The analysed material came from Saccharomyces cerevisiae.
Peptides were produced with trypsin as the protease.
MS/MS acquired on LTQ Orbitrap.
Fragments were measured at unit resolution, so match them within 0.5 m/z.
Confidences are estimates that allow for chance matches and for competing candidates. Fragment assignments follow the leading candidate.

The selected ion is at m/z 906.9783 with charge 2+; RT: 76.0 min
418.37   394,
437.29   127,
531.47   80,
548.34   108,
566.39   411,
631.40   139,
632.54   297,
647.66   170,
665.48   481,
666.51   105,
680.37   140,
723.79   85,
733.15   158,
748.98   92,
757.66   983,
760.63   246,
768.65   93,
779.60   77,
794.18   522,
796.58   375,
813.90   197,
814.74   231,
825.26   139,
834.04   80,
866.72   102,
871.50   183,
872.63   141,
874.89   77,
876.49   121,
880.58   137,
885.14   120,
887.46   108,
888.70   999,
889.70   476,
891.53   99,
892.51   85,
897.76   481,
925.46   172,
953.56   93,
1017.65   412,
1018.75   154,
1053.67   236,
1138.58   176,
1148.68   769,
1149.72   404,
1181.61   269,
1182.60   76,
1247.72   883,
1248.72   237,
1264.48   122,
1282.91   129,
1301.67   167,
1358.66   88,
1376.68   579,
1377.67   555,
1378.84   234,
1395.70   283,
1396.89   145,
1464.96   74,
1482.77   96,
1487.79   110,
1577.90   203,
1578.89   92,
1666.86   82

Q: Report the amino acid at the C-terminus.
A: K (lysine).

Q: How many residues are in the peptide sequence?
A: Its length is 16 residues.

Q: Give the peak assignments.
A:
418.37: y4
531.47: y5
632.54: y6
760.63: y7
888.70: y8
1017.65: y9
1148.68: y10
1247.72: y11
1376.68: y12
757.66: y13(2+)
437.29: b4
566.39: b5
665.48: b6
796.58: b7
925.46: b8
1053.67: b9
1181.61: b10
1395.70: b12
1482.77: b13
1666.86: b15
834.04: b15(2+)
548.34: b5-18
779.60: b7-17
1464.96: b13-18
1577.90: b14-18
897.76: precursor-18(2+)
666.51: b6 13C
889.70: y8 13C
1018.75: y9 13C
1149.72: y10 13C
1182.60: b10 13C
1248.72: y11 13C
1377.67: y12 13C
1396.89: b12 13C

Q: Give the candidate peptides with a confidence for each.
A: SVLHEVMEQQTISIAK
Estimated probability: 0.99

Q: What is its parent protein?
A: DNA replication licensing factor MCM4 (MCM4, P30665), residues 643 to 658.

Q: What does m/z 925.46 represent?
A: Peak at m/z 925.46, assigned b8: the first 8 residues (SVLHEVME), charge 1+.